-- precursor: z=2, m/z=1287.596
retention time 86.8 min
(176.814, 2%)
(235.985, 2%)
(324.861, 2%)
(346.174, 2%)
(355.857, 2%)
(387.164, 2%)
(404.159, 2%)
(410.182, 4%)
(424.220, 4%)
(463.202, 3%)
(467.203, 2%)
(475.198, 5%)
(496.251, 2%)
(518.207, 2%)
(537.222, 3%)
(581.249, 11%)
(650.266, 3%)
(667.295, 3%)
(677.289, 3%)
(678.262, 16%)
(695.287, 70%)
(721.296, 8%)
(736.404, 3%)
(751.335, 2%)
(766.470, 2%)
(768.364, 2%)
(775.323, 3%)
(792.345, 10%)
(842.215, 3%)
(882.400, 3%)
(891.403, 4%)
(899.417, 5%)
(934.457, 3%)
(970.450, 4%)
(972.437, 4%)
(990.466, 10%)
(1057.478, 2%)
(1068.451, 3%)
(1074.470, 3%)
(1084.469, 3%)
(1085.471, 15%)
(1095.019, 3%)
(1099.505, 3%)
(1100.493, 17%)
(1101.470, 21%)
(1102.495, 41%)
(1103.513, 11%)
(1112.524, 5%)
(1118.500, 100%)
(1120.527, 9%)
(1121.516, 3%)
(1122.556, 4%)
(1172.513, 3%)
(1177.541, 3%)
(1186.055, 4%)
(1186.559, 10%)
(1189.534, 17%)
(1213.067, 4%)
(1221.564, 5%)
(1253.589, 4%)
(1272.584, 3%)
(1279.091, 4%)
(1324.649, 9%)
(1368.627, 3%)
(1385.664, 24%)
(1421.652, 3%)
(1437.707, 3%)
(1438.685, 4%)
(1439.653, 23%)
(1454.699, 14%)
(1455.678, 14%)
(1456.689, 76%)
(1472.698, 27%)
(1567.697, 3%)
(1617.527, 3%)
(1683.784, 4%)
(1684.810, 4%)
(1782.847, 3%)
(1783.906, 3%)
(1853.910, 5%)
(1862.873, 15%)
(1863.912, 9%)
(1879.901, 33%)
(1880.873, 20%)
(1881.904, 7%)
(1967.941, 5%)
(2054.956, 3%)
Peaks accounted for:
463.202,y4
721.296,y7 +NSG
891.403,y9 +GL
1102.495,y11 +PN
1189.534,y12 +S
1456.689,y15 +PGL
1782.847,y18 +PTQ
1879.901,y19 +P
410.182,b4
467.203,b5 +G
581.249,b6 +N
695.287,b7 +N
792.345,b8 +P
1118.500,b11 +PTQ
1272.584,b13 +PG
1385.664,b14 +L
1472.698,b15 +S
1683.784,b17 +PN
1853.910,b19 +GL
1967.941,b20 +N
2054.956,b21 +S
1120.527,b23^2 +GQ
1186.055,b24^2 +M
1221.564,b25^2 +A
1084.469,y11-H2O
1085.471,y11-NH3
1172.513,y12-NH3
1438.685,y15-H2O
1439.653,y15-NH3
1567.697,y16-NH3
1862.873,y19-NH3
678.262,b7-NH3
775.323,b8-NH3
972.437,b10-H2O
1100.493,b11-H2O
1101.470,b11-NH3
1368.627,b14-NH3
1454.699,b15-H2O
1455.678,b15-NH3
1177.541,b24-NH3^2
1213.067,b25-NH3^2
667.295,a7
1279.091,parent-NH3^2
387.164,int(NSGQ)
404.159,int(SGQM)
424.220,int(PPTQ)
496.251,int(PNGLN)
1186.559,b24^2 M+1
Top hit: GTHNGNNPPTQPGLSPNGLNSGQMAN
Est. probability: 99%
Chemical formula: C104H164N36O39S
Bond coverage: 17 of 25
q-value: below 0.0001
Protein match: Hepatic sodium/bile acid cotransporter (Slc10a1, O08705)
Species: Mus musculus
Measured neutral mass: 2573.177 Da
Residues whose order the peaks leave open: G1-N4, P9-Q11, P12-G13, P16-N17, G18-L19

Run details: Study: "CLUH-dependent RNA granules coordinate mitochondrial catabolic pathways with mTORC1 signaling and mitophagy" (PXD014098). Organism(s): Mus musculus. Experimental condition: material: primary hepatocytes; genotype: liver-specific Cluh knockout. Digestion of the proteins employed trypsin. MS2 spectra: HCD, acquired on Q Exactive.